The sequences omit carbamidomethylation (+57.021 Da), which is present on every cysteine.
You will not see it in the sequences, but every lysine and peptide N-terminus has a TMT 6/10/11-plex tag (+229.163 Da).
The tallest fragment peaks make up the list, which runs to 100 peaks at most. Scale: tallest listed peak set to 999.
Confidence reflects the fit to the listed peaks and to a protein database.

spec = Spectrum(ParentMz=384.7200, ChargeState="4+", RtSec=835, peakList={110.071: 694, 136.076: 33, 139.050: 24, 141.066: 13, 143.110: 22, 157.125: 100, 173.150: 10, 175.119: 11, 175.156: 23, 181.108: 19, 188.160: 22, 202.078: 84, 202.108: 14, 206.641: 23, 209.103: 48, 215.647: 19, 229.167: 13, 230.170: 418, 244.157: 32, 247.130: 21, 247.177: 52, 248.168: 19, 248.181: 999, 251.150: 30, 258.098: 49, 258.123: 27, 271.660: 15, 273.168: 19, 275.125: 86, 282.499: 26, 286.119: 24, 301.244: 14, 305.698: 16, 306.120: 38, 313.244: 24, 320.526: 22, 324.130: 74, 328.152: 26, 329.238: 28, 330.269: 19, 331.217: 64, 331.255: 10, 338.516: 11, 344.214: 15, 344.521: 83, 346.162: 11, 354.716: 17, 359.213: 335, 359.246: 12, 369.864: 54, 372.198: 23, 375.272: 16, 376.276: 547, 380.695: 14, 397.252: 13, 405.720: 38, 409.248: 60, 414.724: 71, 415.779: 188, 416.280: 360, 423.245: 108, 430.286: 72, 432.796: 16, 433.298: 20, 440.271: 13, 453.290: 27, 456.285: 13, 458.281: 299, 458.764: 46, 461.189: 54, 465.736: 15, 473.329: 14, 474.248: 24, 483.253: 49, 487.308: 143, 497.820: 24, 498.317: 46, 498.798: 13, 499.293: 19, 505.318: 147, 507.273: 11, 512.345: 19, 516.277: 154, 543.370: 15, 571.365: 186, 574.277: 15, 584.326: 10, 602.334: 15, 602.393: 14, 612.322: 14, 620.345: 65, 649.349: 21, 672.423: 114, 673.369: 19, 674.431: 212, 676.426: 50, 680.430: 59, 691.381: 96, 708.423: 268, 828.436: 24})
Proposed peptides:
  EVLHHADEK [99%]
PTMs: only the fixed ones
Molecular formula: C62[13C]8H112N16[15N]2O20
Calculated mass: 1534.8509 Da
Backbone bonds with an ion: 8 of 8
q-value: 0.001
Order not shown by the fragments: none
Matched peaks: 376.276 = y1, 505.318 = y2, 620.345 = y3, 691.381 = y4, 828.436 = y5, 414.724 = y5++, 483.253 = y6++, 359.213 = b1, 458.281 = b2, 571.365 = b3, 708.423 = b4, 354.716 = b4++, 423.245 = b5++, 282.499 = b5+++, 458.764 = b6++, 516.277 = b7++, 344.521 = b7+++, 359.246 = y1-NH3, 487.308 = y2-H2O, 244.157 = y2-H2O++, 602.334 = y3-H2O, 673.369 = y4-H2O, 405.720 = y5-H2O++, 474.248 = y6-H2O++, 440.271 = b2-H2O, 507.273 = b7-H2O++, 331.217 = a1, 430.286 = a2, 543.370 = a3, 680.430 = a4, 181.108 = HA-CO internal, 209.103 = HA internal, 247.130 = HH-CO internal, 251.150 = LH internal, 275.125 = HH internal, 324.130 = HAD internal, 346.162 = HHA internal, 461.189 = HHAD internal, 110.071 = Imm-H, 230.170 = whole tag

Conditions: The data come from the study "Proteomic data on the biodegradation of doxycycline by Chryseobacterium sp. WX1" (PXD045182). Sample: Chryseobacterium sp. P567. The sample: strain: WX1; material: cells; time: 24 h; medium: doxycycline degradation medium. The protease used was trypsin. The measurements used Orbitrap Exploris 480 as the mass spectrometer and HCD for fragmentation.